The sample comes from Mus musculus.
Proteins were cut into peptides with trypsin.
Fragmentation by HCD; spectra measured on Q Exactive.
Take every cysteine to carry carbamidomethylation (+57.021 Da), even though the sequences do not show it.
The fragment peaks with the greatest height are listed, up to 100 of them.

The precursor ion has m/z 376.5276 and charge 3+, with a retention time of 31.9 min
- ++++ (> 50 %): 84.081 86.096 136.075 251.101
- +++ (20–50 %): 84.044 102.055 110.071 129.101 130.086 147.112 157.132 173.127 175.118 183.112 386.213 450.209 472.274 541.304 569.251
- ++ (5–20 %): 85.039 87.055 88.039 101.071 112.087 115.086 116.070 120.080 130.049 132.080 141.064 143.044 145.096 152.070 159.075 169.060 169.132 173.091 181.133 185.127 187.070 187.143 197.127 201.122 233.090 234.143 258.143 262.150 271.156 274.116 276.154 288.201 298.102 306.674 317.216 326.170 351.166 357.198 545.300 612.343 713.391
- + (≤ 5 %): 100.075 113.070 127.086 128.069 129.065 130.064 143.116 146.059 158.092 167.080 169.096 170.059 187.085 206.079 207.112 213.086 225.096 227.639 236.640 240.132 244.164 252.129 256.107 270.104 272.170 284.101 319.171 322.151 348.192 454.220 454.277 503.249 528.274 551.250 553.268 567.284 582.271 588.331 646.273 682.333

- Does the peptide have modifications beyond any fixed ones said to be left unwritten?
  No modifications to list.

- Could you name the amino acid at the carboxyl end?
  It is lysine (K).

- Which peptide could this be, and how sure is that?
  EGEVTASHGLK (confidence 0.99)

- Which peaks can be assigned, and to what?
  84.044: immonium E-H2O
84.081: immonium K-NH3
86.096: immonium L/I
102.055: a1
110.071: immonium H
129.101: y1-H2O
130.086: y1-NH3
147.112: y1
159.075: a2
169.060: b2-H2O
187.070: b2
227.639: y4²⁺
262.150: y5-H2O²⁺
271.156: y5²⁺
298.102: b3-H2O
306.674: y6²⁺
317.216: y3
348.192: y7-H2O²⁺
357.198: y7²⁺
454.277: y4
541.304: y5
569.251: b6-H2O
612.343: y6
713.391: y7